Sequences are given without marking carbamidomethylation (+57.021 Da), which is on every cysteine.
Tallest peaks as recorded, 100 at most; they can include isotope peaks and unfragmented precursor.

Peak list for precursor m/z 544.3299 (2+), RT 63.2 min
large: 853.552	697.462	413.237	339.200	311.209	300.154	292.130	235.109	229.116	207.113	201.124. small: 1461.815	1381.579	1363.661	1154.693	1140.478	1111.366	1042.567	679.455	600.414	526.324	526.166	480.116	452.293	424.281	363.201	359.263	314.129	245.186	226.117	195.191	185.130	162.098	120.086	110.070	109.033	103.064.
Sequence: SFGVPGAILVK
How sure: confident
Modified residues: none | Error: +1.4 ppm | Bond coverage: 5 of 10 | Order taken from the database: S1-F2, G6-I8, L9-K11
Ion assignments: 207.113 [a2], 226.117 [internal PGA], 235.109 [b2], 292.130 [b3], 359.263 [y3], 600.414 [y6], 697.462 [y7], 853.552 [y9]

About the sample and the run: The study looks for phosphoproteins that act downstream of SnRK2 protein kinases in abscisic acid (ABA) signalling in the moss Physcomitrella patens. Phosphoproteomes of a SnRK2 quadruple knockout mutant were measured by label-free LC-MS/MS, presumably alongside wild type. Sample conditions: organism: Physcomitrella patens. Digest: trypsin. The experiment used TripleTOF 5600 as its mass spectrometer.